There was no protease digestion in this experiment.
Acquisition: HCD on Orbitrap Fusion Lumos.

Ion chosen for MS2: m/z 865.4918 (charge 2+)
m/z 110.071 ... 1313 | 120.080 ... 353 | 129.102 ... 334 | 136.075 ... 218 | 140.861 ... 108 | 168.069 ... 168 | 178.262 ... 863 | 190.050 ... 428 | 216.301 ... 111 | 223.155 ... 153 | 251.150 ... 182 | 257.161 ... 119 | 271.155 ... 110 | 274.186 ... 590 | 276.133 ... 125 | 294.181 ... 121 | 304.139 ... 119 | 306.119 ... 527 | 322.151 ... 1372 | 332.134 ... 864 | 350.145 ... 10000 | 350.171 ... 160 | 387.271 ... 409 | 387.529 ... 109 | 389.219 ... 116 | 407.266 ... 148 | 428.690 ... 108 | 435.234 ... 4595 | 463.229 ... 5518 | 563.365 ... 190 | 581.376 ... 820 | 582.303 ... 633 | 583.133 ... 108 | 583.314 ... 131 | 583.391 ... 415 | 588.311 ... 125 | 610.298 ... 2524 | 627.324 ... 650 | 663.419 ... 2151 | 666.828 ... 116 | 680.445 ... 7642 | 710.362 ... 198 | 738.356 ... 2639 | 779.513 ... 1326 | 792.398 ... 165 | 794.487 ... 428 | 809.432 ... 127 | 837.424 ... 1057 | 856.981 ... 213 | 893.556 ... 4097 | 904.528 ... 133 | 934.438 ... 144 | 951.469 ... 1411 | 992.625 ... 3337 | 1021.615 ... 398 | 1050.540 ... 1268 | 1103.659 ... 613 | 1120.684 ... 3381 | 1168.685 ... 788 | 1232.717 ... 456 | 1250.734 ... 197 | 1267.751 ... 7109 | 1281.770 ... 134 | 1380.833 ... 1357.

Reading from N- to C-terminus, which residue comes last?
Valine, written V.

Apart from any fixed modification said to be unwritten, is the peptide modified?
Yes, it is modified: cyclisation to pyroglutamate on the N-terminus.

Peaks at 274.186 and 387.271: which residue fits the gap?
A difference of 113.085 is observed; it matches leucine or isoleucine (L/I), residue mass 113.084.

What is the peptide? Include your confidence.
[-17.0265]-QTHIFQVNVPPVIRV (very strong, 99%)

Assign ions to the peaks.
110.071 → immonium H
120.080 → immonium F
223.155 → internal HI-28
251.150 → internal HI
257.161 → y2-17
274.186 → y2
276.133 → internal FQ
294.181 → internal VPP
322.151 → a3
332.134 → b3-18
350.145 → b3
387.271 → y3
389.219 → internal IFQ
407.266 → internal PPVI
435.234 → a4
463.229 → b4
563.365 → internal PPVIR
582.303 → a5
583.391 → y5
610.298 → b5
663.419 → y6-17
680.445 → y6
710.362 → a6
738.356 → b6
779.513 → y7
809.432 → a7
837.424 → b7
856.981 → precursor-17(2+)
893.556 → y8
934.438 → b8-17
951.469 → b8
992.625 → y9
1050.540 → b9
1103.659 → y10-17
1120.684 → y10
1250.734 → y11-17
1267.751 → y11
1380.833 → y12